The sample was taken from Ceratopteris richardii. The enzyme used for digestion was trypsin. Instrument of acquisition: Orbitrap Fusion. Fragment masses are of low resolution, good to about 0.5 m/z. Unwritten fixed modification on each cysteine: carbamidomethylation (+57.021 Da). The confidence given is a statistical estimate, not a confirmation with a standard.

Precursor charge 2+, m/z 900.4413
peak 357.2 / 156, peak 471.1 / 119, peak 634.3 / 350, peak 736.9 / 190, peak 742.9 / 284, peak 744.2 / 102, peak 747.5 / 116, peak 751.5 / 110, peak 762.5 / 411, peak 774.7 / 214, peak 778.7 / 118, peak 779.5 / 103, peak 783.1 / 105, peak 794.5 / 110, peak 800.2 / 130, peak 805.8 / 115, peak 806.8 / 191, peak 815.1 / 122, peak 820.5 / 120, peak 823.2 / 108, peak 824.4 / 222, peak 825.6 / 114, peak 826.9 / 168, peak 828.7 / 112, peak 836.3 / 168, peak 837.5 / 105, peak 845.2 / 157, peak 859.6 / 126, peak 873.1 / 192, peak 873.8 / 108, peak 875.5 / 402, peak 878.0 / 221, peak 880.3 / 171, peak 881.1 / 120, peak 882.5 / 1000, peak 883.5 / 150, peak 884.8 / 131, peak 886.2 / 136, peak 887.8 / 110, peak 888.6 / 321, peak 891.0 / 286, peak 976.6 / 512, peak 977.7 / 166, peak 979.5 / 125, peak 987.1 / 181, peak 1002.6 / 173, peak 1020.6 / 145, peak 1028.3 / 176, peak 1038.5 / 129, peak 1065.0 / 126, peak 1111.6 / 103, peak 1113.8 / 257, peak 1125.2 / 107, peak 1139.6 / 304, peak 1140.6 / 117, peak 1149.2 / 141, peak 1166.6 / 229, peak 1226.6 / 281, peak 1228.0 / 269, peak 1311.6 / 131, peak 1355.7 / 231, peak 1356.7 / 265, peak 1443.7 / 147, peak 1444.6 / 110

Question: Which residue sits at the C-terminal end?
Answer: K, lysine.

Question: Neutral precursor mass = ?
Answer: 1798.868 Da. Working: subtract the proton mass 1.00728 from the m/z, then multiply by 2.

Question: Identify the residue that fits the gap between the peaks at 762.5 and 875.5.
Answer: With a residue mass of 113.1, leucine or isoleucine (L/I) matches the gap of 113.0.

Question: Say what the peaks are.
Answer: 357.2 = y3, 634.3 = y5, 762.5 = y6, 824.4 = b7, 875.5 = y7, 976.6 = y8, 977.7 = y8 13C, 1038.5 = b9, 1139.6 = y9, 1140.6 = y9 13C, 1166.6 = b10, 1226.6 = y10, 1311.6 = b11-H2O, 1355.7 = y11, 1443.7 = b12, 1444.6 = b12 13C

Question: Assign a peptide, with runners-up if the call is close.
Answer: ESEVESYTLQYNPLK
Confidence: 99%

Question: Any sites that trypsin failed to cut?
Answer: Missed sites: 0.